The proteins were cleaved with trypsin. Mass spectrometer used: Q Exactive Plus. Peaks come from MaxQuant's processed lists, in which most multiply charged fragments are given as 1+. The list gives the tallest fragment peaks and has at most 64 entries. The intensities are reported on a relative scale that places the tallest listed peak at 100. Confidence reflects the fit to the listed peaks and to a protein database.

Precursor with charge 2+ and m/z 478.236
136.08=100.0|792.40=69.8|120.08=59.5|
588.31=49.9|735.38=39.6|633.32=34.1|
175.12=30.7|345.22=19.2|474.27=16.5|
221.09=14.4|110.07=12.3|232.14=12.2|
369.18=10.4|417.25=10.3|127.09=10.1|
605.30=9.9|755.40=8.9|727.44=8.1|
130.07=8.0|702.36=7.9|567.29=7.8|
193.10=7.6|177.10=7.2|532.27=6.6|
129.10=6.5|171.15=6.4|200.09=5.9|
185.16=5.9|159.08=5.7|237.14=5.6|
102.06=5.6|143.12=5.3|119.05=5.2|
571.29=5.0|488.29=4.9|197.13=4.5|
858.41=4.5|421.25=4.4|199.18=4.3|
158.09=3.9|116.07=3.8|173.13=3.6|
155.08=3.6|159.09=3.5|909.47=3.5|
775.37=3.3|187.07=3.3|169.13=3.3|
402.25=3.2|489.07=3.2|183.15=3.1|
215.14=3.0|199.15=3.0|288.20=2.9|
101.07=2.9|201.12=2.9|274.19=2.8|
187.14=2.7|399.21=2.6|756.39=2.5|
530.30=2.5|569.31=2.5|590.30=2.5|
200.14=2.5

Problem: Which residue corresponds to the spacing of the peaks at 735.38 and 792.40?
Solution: Peak-to-peak difference 57.02; matches glycine (G), residue mass 57.02.

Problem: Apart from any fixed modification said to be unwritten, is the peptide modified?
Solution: No.

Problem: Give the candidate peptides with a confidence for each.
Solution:
  YGFNEIGR: 99%

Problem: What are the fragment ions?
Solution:
136.08  imm. Y
792.40  y7
120.08  imm. F
588.31  y5
735.38  y6
175.12  y1
345.22  y3
474.27  y4
221.09  b2
232.14  y2
193.10  a2
102.06  imm. E
571.29  y5-NH3
158.09  y1-NH3
775.37  y7-NH3

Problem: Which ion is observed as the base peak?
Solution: m/z 136.08 is imm. Y: the immonium ion of tyrosine.